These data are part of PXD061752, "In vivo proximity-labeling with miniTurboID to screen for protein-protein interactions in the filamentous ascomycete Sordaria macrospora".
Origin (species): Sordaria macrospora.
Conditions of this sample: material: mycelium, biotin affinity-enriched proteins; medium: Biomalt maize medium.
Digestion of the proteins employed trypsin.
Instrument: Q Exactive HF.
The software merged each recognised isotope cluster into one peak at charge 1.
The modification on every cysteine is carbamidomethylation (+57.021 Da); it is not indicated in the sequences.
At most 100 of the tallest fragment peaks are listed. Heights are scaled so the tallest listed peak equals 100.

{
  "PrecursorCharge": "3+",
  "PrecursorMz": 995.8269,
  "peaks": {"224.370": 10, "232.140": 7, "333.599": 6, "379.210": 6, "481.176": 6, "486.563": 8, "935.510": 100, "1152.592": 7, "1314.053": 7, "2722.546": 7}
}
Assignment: MTIGDITINDQLFAEATSEPGLAFAFGR, probability 0.60
Precursor neutral mass: 2984.459 Da
Fragment ions: 232.140: y2 | 379.210: y3 | 935.510: y9